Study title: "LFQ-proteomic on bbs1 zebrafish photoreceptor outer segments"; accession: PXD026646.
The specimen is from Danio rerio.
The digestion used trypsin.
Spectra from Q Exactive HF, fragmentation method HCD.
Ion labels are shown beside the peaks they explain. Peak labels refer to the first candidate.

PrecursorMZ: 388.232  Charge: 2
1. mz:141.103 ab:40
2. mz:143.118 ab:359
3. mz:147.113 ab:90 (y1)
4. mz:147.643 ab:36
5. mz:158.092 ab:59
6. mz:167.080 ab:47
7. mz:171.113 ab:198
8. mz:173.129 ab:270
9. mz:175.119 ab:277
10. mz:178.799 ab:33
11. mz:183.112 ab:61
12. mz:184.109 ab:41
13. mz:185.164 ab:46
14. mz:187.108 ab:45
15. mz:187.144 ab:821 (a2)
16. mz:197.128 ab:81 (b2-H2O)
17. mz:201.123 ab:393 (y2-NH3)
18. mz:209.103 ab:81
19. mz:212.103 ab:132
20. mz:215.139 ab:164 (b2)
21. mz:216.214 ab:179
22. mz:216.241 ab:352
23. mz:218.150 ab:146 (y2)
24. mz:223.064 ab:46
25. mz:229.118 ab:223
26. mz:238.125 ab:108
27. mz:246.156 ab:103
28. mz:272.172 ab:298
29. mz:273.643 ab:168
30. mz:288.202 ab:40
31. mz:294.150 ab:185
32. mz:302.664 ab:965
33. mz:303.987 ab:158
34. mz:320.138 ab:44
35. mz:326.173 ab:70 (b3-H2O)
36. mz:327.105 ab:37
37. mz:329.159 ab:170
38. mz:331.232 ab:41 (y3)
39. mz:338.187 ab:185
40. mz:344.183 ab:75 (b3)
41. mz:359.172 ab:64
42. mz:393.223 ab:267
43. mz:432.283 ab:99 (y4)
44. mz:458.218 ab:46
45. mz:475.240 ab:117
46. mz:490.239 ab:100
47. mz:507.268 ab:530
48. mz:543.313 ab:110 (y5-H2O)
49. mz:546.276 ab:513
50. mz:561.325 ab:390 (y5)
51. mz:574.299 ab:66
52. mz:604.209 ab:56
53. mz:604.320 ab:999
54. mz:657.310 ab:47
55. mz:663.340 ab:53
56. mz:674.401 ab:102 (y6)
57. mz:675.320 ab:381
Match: TLETIAK [99%]
Modified residues: none; Bonds covered: 6 of 6; Protein's organism: Danio rerio; Neutral mass: 774.449 Da